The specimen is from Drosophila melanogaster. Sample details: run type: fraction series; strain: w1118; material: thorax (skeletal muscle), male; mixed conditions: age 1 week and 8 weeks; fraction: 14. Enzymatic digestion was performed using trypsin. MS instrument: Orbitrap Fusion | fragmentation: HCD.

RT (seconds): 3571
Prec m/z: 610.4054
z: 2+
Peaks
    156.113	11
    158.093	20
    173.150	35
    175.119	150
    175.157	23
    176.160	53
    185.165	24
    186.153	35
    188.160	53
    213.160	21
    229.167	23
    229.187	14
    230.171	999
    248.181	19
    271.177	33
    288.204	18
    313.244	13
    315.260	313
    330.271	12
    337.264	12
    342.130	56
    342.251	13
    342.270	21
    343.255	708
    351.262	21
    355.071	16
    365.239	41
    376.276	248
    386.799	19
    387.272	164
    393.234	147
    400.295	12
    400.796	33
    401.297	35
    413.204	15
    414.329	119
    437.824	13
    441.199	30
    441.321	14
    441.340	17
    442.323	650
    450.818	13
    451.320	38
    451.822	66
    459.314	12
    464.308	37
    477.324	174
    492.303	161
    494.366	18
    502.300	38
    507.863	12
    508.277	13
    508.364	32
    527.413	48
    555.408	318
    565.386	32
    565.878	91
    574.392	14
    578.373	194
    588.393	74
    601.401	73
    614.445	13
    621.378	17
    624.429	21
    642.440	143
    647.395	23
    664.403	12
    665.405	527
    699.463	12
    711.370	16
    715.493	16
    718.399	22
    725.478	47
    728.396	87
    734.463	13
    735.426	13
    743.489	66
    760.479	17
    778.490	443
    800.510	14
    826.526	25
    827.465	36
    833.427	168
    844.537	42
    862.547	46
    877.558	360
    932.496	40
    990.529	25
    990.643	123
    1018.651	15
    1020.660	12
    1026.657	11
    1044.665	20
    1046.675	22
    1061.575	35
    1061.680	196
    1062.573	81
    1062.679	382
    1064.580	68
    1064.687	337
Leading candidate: (+229.16)-LVISTTK(+229.16) 80% / (+229.16)-IVISTTK(+229.16) 15%
Measured neutral mass: 1218.796 Da
Annotated peaks, assuming the first:
- internal-VI-CO, 185.17
- internal-VI, 213.16
- whole tag, 230.17
- a1, 315.26
- b1, 343.26
- y1, 376.28
- a2, 414.33
- b2, 442.32
- y2-H2O, 459.31
- y2, 477.32
- a3, 527.41
- b3, 555.41
- y3, 578.37
- parent-H2O++, 601.40
- a4, 614.45
- b4-H2O, 624.43
- b4, 642.44
- y4-H2O, 647.40
- y4, 665.41
- a5, 715.49
- b5-H2O, 725.48
- b5, 743.49
- y5-H2O, 760.48
- y5, 778.49
- b6-H2O, 826.53
- b6, 844.54
- y6, 877.56
Probable second peptide in the scan: (+229.16)-YVPEDVLR (2+, m/z 610.35): y1 175.12, y2 288.20, y3 387.27, b2 492.30, y4 502.30, b4 718.40, y6 728.40, y7 827.47, b5 833.43, b6 932.50